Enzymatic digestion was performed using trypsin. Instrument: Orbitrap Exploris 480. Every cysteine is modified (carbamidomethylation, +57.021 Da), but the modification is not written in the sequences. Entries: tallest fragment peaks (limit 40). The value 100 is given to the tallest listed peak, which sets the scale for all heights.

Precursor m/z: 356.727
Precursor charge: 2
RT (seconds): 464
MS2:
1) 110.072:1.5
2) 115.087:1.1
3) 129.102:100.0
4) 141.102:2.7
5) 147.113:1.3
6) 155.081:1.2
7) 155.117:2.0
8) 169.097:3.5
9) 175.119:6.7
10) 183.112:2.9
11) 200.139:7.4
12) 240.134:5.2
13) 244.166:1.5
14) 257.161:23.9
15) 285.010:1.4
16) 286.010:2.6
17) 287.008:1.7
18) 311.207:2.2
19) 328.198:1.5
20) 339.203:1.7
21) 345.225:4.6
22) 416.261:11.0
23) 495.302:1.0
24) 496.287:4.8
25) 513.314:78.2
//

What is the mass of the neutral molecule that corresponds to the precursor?
711.439 Da, found by subtracting 1.00728 from the m/z and multiplying the difference by 2.

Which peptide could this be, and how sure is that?
AKPAAVR, near certain, 98%

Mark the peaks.
ion	m/z
y5	513.314
y5++	257.161
y4	416.261
b2	200.139
y1	175.119
internal PAA	240.134
y5-NH3	496.287
y3	345.225
internal PA	169.097
b2-NH3	183.112
internal PA-CO	141.102
internal PAAV	339.203
y3-NH3	328.198

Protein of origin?
Collagen alpha-3(VI) chain (COL6A3, P12111), residues 2947 to 2953; the same sequence is also encoded elsewhere (other genes: 1).

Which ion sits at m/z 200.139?
The signal at m/z 200.139 corresponds to b2, namely the first 2 residues (AK), charge 1+.